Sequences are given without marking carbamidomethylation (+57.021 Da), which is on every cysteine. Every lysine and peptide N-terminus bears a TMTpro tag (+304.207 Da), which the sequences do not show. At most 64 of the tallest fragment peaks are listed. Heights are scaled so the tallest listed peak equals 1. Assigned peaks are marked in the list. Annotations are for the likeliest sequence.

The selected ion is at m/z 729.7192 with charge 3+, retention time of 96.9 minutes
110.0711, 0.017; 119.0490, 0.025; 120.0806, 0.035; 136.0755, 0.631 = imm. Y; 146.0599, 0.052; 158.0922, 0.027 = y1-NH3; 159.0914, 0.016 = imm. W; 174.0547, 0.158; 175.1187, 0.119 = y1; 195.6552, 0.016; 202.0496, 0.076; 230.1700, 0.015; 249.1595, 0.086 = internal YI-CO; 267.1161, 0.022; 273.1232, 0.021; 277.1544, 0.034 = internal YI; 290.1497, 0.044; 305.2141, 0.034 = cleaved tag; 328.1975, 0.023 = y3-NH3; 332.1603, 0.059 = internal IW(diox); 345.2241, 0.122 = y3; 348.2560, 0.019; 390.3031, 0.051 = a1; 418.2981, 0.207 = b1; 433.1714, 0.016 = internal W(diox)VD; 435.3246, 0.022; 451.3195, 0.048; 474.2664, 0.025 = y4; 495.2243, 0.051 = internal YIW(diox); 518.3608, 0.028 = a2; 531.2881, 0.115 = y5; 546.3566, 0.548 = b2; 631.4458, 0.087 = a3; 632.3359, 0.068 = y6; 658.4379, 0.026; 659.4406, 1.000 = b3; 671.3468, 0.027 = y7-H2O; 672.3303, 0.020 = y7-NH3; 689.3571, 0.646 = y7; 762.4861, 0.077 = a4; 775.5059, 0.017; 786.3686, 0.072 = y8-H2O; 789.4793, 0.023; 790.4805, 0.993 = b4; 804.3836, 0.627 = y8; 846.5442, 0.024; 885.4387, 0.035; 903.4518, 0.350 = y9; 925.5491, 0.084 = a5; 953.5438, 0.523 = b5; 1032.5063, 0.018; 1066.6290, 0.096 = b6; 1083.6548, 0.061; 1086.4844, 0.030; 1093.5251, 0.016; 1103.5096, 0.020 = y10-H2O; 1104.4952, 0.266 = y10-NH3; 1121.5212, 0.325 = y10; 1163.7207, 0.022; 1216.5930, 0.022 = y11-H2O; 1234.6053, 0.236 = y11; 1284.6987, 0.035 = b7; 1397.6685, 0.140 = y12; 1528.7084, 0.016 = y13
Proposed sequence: IQLMYIW(diox)VDGTGEGLR (strong)
Share of listed intensity explained: 90% | Backbone bonds with an ion: 14 of 15 | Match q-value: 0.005 | Precursor neutral mass: 2186.136 Da | Order taken from the database: G14-L15

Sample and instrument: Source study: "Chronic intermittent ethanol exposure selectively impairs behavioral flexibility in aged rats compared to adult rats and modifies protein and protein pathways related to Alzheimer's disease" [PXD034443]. The specimen is from Rattus norvegicus. The sample: material: hippocampus; time: aged (70 weeks old at start); tmt mix: ethanol gavage and water gavage rats; fraction: 18. Digest: trypsin. MS instrument: Q Exactive HF.